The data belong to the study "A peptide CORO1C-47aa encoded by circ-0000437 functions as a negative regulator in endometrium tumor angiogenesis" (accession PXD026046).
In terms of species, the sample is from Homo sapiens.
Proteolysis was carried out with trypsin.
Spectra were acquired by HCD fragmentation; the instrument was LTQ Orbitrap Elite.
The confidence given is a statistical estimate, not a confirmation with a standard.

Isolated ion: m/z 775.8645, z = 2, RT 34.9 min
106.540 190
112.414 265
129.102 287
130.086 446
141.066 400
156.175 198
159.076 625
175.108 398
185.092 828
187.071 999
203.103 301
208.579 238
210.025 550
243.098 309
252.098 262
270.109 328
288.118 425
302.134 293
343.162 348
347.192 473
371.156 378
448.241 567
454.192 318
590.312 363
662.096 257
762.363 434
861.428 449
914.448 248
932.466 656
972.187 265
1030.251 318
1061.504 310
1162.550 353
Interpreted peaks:
347.192: y3 +AEK
448.241: y4 +T
590.312: y6 +AA
762.363: y7 +D[Carbamidomethyl]
861.428: y8 +V
932.466: y9 +A
1061.504: y10 +E
1162.550: y11 +T
187.071: b2 +GE
288.118: b3 +T
129.102: y1-H2O
130.086: y1-NH3
914.448: y9-H2O
270.109: b3-H2O
371.156: b4-H2O
159.076: a2
175.108: int(TT-CO)
185.092: int(TT-H2O)
203.103: int(TT)
302.134: int(TEA)
343.162: int(AVD[Carbamidomethyl])
Possible peptides:
#1 GETTTEAVD[Carbamidomethyl]AATAEK - probable
Calculated mass: 1549.7108 Da | Mass error: +2.4 ppm | Intensity explained: 73% | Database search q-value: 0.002 | Source protein: Immunoglobulin G-binding protein G (spg, P06654) | Taxon: Streptococcus sp.